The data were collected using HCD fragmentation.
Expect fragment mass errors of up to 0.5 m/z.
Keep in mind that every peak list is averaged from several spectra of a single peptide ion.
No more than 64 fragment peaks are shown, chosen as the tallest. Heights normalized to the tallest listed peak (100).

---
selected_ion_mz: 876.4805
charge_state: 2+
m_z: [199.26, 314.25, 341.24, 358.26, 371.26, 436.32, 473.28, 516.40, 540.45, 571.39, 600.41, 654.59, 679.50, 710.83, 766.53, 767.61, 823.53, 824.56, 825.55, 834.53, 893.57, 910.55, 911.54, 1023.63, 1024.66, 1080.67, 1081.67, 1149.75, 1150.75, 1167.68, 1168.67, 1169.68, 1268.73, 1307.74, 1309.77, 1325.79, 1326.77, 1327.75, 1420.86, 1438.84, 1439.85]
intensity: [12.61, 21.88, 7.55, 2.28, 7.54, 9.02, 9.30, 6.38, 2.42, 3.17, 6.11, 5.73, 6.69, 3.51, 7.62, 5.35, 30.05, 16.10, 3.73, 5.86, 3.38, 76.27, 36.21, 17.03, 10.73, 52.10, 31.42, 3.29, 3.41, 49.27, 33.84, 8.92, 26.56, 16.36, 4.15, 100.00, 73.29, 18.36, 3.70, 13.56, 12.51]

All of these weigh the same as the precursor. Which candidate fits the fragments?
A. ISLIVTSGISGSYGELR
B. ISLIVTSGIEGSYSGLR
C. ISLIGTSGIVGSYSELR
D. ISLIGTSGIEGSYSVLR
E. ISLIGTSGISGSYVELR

E fits best.

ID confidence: 99%
Peaks accounted for:
| m/z | ion |
|---|---|
| 516.40 | y4 |
| 679.50 | y5 |
| 766.53 | y6 |
| 823.53 | y7 |
| 910.55 | y8 |
| 1023.63 | y9 |
| 1080.67 | y10 |
| 1167.68 | y11 |
| 1268.73 | y12 |
| 1325.79 | y13 |
| 1438.84 | y14 |
| 314.25 | b3 |
| 893.57 | y8-NH3 |
| 1149.75 | y11-H2O |
| 1150.75 | y11-NH3 |
| 1307.74 | y13-H2O |
| 1420.86 | y14-H2O |
| 911.54 | y8 M+1 |
| 1024.66 | y9 M+1 |
| 1081.67 | y10 M+1 |
| 1168.67 | y11 M+1 |
| 1326.77 | y13 M+1 |
| 1439.85 | y14 M+1 |